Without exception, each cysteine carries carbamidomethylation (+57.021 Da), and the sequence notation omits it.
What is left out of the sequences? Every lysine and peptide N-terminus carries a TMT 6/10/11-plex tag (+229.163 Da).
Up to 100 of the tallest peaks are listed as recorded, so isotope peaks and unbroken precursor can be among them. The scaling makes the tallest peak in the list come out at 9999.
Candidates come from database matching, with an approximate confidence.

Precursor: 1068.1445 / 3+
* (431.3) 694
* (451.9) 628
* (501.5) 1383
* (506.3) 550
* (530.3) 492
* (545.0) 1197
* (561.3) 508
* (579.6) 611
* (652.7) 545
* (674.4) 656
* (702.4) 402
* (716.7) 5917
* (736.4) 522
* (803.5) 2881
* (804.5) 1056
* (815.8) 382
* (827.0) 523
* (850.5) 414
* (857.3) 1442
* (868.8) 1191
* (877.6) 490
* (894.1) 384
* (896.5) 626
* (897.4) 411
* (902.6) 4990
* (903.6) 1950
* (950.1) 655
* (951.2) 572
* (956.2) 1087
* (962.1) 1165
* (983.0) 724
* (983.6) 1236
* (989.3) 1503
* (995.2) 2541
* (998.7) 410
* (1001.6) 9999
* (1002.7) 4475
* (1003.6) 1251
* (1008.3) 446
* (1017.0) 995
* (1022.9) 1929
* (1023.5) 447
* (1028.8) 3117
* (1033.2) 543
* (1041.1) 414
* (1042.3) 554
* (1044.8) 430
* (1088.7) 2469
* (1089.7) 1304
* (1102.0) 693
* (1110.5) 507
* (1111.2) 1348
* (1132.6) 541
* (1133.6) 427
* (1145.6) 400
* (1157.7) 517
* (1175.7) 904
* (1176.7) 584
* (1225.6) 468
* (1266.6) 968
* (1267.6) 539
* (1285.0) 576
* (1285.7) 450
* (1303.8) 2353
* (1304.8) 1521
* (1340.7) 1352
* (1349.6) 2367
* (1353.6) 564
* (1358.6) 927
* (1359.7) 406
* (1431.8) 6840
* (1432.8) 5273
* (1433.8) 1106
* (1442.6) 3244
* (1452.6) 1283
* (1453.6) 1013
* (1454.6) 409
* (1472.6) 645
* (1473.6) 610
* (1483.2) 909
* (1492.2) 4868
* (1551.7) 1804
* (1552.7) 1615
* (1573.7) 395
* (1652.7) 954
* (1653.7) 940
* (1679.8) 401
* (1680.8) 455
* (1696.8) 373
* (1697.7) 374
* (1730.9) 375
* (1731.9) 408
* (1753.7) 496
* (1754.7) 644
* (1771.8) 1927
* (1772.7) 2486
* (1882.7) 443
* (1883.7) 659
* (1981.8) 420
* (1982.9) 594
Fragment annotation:
ion	m/z
y5	506.3
y7	736.4
y8	896.5
y12	1358.6
y13	1472.6
y14	1573.7
y16	1771.8
b3	561.3
b4	674.4
b5	803.5
b6	902.6
b7	1001.6
b7(2+)	501.5
b8	1088.7
b8(2+)	545.0
b9	1175.7
b10	1303.8
b11	1431.8
b11(2+)	716.7
b14	1730.9
b18(2+)	1110.5
b22(2+)	1349.6
b24(2+)	1442.6
y4-H2O	431.3
b9-H2O	1157.7
b14-H2O(2+)	857.3
b7-H2O or y9	983.6
b5 M+1	804.5
y8 M+1	897.4
b6 M+1	903.6
b7 M+1	1002.7
b8 M+1	1089.7
b9 M+1	1176.7
b10 M+1	1304.8
y12 M+1	1359.7
b11 M+1	1432.8
y13 M+1	1473.6
b14 M+1	1731.9
y16 M+1	1772.7
Hits:
1) ESDLEVVSSQQPTTNCQSSCTEGEVTT (0.99)
Mods: only the fixed ones | Formula: C124[13C]4H209N34[15N]O56S2 | Monoisotopic mass: 3201.4128 Da | Precursor error: -0.4 ppm | Bond coverage: 17 of 26 | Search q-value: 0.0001 | Protein match: C2 domain-containing protein 5 (C2CD5, Q86YS7) | Protein positions: 974-1000 | Order not fixed by the main ion series: E1-D3, P12-T13, C16-S18, T21-E22, G23-E24, V25-T27

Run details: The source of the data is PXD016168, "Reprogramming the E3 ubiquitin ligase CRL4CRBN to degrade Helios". This sample is of Homo sapiens origin. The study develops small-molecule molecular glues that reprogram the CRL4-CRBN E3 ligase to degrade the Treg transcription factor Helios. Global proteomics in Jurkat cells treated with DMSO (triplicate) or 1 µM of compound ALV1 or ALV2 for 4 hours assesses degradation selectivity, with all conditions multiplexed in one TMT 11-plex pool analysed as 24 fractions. Conditions of this sample: run type: fraction series; strain: Jurkat; material: cells; health: T-cell acute lymphoblastic leukemia cell line; time: 4 hours; tmt channels: vehicle (DMSO) x3, ALV1 1 µM, ALV2 1 µM; fraction: 21. Proteins were digested with trypsin. Acquisition details: instrument Orbitrap Fusion Lumos, fragmentation CID. MS2 resolution: low (0.5 m/z tolerance).